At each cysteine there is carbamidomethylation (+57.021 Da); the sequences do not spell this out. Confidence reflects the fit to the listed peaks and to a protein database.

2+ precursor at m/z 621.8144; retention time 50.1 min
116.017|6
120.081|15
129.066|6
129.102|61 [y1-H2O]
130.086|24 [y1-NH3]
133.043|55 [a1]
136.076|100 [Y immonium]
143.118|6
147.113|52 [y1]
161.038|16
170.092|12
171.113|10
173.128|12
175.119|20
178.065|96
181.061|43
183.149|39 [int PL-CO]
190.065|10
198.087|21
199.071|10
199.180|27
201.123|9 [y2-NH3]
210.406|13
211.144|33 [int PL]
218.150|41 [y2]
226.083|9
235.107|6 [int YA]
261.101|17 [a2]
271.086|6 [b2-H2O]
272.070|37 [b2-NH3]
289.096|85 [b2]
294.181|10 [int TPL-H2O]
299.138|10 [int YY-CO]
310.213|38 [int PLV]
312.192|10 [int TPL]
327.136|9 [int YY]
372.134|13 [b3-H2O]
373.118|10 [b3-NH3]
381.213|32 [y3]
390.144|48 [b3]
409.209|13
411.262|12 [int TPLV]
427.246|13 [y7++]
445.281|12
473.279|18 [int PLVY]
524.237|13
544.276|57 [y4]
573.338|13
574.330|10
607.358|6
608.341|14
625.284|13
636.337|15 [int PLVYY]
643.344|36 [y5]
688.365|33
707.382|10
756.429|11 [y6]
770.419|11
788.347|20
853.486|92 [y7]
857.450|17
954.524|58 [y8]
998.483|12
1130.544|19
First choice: CQTPLVYYAK [0.99]
Formula: C57H87N13O16S | Calculated monoisotopic mass: 1241.6114 Da | Share of listed intensity explained: 66% | Bond coverage: 8 of 9 | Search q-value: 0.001 | Source protein: Isoleucine--tRNA ligase (ileS, Q182V2) | Organism: Clostridioides difficile | Neutral mass: 1241.614 Da

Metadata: The sample analysed here came from Clostridioides difficile 630. Conditions of this sample: strain: 630; material: spores; extract: total spore proteins, urea 8 M. The proteins were cleaved with trypsin. Note that the data were acquired on Q Exactive HF with HCD fragmentation.